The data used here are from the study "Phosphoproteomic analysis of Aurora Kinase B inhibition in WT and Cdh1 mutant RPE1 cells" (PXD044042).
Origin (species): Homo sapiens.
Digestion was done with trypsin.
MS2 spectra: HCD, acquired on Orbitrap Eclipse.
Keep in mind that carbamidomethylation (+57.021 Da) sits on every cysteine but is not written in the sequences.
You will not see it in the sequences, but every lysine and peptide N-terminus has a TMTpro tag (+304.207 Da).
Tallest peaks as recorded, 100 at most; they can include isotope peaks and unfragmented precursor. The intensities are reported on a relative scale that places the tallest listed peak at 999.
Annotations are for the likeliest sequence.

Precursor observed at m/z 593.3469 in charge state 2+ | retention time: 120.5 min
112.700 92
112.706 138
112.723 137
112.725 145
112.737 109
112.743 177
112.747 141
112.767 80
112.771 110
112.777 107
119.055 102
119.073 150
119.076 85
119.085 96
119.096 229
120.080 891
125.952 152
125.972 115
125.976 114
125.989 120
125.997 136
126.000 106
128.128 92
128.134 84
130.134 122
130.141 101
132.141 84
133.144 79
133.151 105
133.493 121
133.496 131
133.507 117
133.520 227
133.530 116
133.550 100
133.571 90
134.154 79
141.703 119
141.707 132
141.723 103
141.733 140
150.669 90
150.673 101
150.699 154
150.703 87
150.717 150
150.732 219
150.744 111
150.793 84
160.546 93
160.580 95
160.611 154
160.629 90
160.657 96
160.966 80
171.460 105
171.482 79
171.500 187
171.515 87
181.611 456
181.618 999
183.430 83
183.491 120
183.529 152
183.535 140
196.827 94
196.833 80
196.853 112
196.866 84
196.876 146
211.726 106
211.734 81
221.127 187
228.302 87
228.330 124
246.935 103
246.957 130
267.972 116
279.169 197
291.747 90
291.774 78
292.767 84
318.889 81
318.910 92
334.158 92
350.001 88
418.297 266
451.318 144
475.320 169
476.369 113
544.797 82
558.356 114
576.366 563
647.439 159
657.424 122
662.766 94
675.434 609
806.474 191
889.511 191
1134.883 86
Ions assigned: y2 +FL 279.169, b1 +I 418.297, b2 +G 475.320, b3 +T 576.366, b4 +V 675.434, b5 +M 806.474, b3-H2O 558.356, b4-H2O 657.424, b6-H2O 889.511, a4 647.439, imm F 120.080, tag reporter 128.128, tag reporter 128.134, tag reporter 130.134, tag reporter 130.141, tag reporter 132.141, tag reporter 133.144, tag reporter 133.151, tag reporter 134.154
Ranked matches:
  IGTVMTFL 0.99
Mods: only the fixed ones | Elemental formula: C49[13C]7H93N9[15N]2O14S | Theoretical neutral mass: 1184.6800 Da | Explained intensity: 28% | Species: Homo sapiens | Measured neutral mass: 1184.679 Da | Order not shown by the fragments: F7-L8